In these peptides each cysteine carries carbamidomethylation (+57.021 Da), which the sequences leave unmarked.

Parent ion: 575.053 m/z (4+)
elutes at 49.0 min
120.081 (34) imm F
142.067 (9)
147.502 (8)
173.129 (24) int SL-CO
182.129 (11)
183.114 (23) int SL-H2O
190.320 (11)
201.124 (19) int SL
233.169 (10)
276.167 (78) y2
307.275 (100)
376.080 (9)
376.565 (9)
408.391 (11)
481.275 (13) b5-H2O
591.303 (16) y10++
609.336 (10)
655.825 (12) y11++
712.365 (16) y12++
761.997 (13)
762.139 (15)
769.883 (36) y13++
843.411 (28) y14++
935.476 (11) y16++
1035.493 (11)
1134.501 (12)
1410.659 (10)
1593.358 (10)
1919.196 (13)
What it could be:
  QVSLALFDLELHSRPEADTR | highly likely
Modified residues: none
Formula: C100H161N29O33
Monoisotopic mass: 2296.1812 Da
Matched intensity: 53%
Measured neutral mass: 2296.183 Da
Order taken from the database: Q1-L4, A5-L6, L11-D18, T19-R20

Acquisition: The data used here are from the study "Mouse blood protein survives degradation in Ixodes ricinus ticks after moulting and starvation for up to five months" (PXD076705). The sample is from Ixodes ricinus. The sample: material: whole tick protein extract (pooled ticks). Proteolytic enzyme: trypsin. Fragmentation: HCD; instrument: Q Exactive HF.